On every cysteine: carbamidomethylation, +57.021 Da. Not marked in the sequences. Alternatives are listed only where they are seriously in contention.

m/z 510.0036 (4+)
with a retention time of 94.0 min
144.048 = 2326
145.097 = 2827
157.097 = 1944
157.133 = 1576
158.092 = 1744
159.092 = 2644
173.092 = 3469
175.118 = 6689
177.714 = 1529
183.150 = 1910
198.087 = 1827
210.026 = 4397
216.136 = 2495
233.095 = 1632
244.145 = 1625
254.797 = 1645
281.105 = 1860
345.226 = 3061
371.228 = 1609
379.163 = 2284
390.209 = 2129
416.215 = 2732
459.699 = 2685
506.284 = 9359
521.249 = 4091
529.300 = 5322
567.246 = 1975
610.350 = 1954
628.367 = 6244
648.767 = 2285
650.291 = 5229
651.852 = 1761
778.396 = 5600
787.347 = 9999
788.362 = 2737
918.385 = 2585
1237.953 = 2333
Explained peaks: {"158.092": "y1-17", "175.118": "y1", "233.095": "internal-TM", "244.145": "y2-18", "371.228": "b7(2+)", "379.163": "internal-YNT", "390.209": "y3", "416.215": "b4", "459.699": "y7(2+)", "521.249": "y4", "529.300": "b5", "567.246": "y9(2+)", "610.350": "b6-18", "628.367": "b6", "648.767": "y10(2+)", "650.291": "y5", "787.347": "y6", "918.385": "y7"}
Proposed peptides:
- ASKELVLYNTMHEMQSR - secure
Mods: none
Chemical formula: C86H141N25O28S2
Theoretical neutral mass: 2035.9819 Da
Precursor mass error: +1.6 ppm
Backbone bonds with an ion: 11 of 16
Source protein: Major vault protein (LtaPh_3618500, A0A640KVT9)
Residues: 772-788
Taxon: Leishmania tarentolae
Residues the ladder does not order: A1-E4, N9-T10, Q15-S16

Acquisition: Species in the dataset: Leishmania tarentolae and Trypanosoma cruzi cruzi. Enzyme used for proteolysis: trypsin. Instrument and fragmentation method: Q Exactive, HCD.